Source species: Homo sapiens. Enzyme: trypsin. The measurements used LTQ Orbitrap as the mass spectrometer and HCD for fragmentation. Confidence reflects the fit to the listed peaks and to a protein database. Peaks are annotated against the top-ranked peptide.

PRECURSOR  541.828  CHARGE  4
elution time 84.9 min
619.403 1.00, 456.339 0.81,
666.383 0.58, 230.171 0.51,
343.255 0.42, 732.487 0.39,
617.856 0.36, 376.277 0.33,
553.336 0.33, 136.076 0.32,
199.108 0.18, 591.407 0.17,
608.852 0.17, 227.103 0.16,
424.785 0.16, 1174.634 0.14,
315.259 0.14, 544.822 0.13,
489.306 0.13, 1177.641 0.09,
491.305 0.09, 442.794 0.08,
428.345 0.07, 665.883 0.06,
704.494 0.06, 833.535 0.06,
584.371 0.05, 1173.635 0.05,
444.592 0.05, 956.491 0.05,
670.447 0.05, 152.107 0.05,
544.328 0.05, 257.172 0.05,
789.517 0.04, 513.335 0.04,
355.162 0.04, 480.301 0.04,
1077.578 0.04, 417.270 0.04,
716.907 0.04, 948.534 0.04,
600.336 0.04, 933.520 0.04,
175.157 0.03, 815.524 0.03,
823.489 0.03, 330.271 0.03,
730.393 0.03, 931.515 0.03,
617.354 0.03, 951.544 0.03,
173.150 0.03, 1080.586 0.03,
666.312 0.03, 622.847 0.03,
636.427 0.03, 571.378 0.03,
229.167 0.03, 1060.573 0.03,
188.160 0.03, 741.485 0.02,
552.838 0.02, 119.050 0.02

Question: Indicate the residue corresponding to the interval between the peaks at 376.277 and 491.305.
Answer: Measured gap 115.028 versus residue mass 115.027: a match to aspartate (D).

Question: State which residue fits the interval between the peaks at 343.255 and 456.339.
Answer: The distance between the peaks is 113.084, which fits the residue mass of leucine or isoleucine (L/I), 113.084.

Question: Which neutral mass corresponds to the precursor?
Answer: Neutral mass = 4 × (m/z − 1.00728) = 2163.283 Da.

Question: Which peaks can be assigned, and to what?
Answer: 619.403 b3; 456.339 b2; 666.383 y7++; 230.171 intact tag; 343.255 b1; 732.487 b4; 617.856 y6++; 376.277 y1; 553.336 y5++; 136.076 Y immonium; 199.108 int(TP); 591.407 a3; 608.852 y6-H2O++; 227.103 int(PE); 424.785 y3++; 315.259 a1; 544.822 y5-NH3++; 489.306 y4++; 491.305 y2; 428.345 a2; 704.494 a4; 833.535 b5; 444.592 y7+++; 956.491 int(PEQEK[TMT6plex]D); 544.328 y5-H2O++; 355.162 int(PEQ); 480.301 y4-H2O++; 716.907 y8++; 815.524 b5-H2O; 730.393 int(QEK[TMT6plex]D)

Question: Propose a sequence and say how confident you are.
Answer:
  [TMT6plex]-ILYLTPEQEK[TMT6plex]DK[TMT6plex] (99%)

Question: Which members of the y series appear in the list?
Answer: y1, y2, y3, y4, y5, y6, y7 and y8.

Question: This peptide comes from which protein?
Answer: Eukaryotic peptide chain release factor subunit 1 (ETF1, P62495), residues 343 to 354.

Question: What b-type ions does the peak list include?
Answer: b1, b2, b3, b4 and b5.

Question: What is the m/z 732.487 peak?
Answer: The ion at m/z 732.487 is b4, corresponding to the first 4 residues (ILYL), charge 1+.